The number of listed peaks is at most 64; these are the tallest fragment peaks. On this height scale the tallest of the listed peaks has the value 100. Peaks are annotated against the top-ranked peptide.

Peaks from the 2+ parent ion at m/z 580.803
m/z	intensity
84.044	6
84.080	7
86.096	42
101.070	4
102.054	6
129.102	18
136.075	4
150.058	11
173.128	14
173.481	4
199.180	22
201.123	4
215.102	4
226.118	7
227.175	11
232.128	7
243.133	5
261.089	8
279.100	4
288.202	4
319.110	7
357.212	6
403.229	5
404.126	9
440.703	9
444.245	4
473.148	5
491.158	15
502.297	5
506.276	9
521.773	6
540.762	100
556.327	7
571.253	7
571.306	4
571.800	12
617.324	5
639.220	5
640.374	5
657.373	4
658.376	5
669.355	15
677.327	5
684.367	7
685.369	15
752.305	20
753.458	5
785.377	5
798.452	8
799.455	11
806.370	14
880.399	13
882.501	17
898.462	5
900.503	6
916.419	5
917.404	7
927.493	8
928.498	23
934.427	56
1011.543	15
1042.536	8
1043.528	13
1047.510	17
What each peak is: 150.058 [y1], 279.100 [y2], 677.327 [y5], 806.370 [y6], 934.427 [y7], 1047.510 [y8], 227.175 [b2], 640.374 [b5], 753.458 [b6], 882.501 [b7], 1011.543 [b8], 506.276 [b8++], 261.089 [y2-H2O], 916.419 [y7-H2O], 917.404 [y7-NH3], 199.180 [a2], 571.800 [p-H2O++], 84.044 [E-H2O immonium], 86.096 [L/I immonium], 101.070 [Q immonium], 102.054 [E immonium]
Ranked matches:
#1 ILQERIEEM, 0.99
Modifications: none
Elemental formula: C49H85N13O17S
Intensity explained: 39%
Bond coverage: 8 of 8
Precursor neutral mass: 1159.591 Da

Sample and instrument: Sampled organism(s): Homo sapiens. Sample conditions: run type: fraction series; strain: SK-N-MC expressing HLA-A*02:01; material: cells; health: Ewing sarcoma; treatment: interferon gamma; dose: 100 IU/mL; time: 24 h; extract: HLA class I peptides (bb7.2 immunoprecipitation); fraction: 8. Protease treatment was omitted before the peptides were measured. MS/MS on Orbitrap Fusion, fragmentation by HCD.